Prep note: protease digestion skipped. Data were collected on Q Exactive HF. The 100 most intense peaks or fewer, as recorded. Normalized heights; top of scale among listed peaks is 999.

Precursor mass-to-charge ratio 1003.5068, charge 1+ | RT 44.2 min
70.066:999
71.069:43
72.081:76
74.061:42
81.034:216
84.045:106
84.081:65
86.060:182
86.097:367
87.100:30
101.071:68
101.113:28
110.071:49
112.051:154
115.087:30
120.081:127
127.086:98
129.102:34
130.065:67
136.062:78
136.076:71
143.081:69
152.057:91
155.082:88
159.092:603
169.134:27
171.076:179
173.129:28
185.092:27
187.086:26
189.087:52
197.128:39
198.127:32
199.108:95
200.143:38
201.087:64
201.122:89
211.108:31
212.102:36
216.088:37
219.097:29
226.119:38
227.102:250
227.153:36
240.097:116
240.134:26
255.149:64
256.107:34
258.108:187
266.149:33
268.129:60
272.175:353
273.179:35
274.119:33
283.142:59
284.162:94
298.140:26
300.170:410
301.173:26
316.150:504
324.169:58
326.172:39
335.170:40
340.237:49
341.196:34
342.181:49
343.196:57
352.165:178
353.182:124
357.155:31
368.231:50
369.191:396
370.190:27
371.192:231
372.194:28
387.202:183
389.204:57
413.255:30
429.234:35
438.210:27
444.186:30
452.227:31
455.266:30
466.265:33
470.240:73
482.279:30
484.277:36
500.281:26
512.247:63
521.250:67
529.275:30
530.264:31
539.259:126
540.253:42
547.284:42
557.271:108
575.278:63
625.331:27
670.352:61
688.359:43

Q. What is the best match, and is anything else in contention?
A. WLSTSIPEA
Chance of being right: 99%

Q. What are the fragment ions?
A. 70.066 imm(P), 159.092 imm(W), 316.150 y3, 300.170 b2, 86.097 imm(L/I), 272.175 a2, 387.202 b3, 557.271 b5-H2O, 84.045 imm(E-H2O), 470.240 b4-H2O, 201.087 y2-H2O, 575.278 b5, 670.352 b6-H2O, 389.204 internal LSTS, 688.359 b6, 71.069 imm(P) 13C, 74.061 imm(T), 547.284 a5, 273.179 a2 13C, 429.234 y4, 87.100 imm(L/I) 13C, 219.097 y2, 298.140 y3-H2O, 301.173 b2 13C

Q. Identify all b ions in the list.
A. b2, b3, b5 and b6.

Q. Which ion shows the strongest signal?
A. Ion: imm(P). m/z: 70.066. Corresponds to the immonium ion of proline.

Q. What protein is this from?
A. Fatty acid synthase (FASN, P49327), residues 712 to 720.